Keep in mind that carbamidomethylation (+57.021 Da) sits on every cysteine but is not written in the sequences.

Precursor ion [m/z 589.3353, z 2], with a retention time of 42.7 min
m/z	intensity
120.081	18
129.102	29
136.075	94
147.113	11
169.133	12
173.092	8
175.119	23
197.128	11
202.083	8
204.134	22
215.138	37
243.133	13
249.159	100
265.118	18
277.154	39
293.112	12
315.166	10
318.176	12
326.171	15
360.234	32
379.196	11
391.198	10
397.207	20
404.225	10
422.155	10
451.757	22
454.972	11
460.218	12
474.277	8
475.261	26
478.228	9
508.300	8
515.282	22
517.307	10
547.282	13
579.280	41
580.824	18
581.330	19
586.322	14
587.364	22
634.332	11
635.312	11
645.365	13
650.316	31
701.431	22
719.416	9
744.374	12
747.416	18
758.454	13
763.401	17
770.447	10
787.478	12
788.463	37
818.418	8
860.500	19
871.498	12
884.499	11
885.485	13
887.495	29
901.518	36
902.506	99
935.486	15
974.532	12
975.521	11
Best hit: YLNSILNGKR
Assignment confidence: almost certain, 99%
Could also be: nothing close
PTMs: none
Chemical formula: C52H88N16O15
Error: -4.6 ppm
Bonds covered: 7 of 9
Protein: VIP peptides (VIP, P01282)
Species: Homo sapiens
Assigned peaks: 175.119 y1; 360.234 y3; 474.277 y4; 587.364 y5; 787.478 y7; 901.518 y8; 277.154 b2; 391.198 b3; 478.228 b4; 770.447 y7-NH3; 884.499 y8-NH3; 460.218 b4-H2O; 249.159 a2; 580.824 parent-NH3(2+); 315.166 int(LNS); 136.075 immonium Y; 581.330 parent-NH3(2+) 13C

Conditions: Biological source: Homo sapiens. The sample was digested using trypsin. Note that fragmentation was by HCD.